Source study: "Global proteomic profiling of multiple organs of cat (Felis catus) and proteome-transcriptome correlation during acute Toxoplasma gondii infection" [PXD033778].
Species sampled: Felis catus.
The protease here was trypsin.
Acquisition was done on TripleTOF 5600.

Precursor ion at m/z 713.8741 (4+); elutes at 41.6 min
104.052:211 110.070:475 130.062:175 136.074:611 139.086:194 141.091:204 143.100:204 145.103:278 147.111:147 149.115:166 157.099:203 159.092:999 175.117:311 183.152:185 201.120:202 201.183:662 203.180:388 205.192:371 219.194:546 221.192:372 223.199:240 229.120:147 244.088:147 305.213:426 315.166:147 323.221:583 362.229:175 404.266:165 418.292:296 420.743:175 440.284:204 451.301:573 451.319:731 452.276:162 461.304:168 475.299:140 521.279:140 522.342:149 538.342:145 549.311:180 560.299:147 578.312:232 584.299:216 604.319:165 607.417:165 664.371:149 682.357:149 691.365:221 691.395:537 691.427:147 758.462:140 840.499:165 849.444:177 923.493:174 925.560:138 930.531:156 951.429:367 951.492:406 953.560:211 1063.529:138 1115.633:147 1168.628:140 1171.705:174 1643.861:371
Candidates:
* [+304.2054]-GESLMEWAENVMQIHADRK[+304.2054] 90%
Modified residues: an iTRAQ 8-plex tag on the N-terminus and an iTRAQ 8-plex tag on K19
Chemical formula: C109[13C]14H198N34[15N]2O37S2
Intensity explained: 29%
Protein: E3 ubiquitin-protein ligase (HECTD1, A0ABI7Z9K0)
Taxon: Felis catus
Precursor neutral mass: 2851.467 Da
Order taken from the database: E2-S3, M5-E6, W7-M12, Q13-I14, H15-D17
Peak identities:
  104.052 imm M
  110.070 imm H
  159.092 imm W
  305.213 cleaved tag
  362.229 b1
  451.319 y1
  560.299 b3-H2O
  578.312 b3
  607.417 y2
  691.395 b4
  849.444 y12-H2O^2
  930.531 y5
  951.492 b6
  1171.705 y7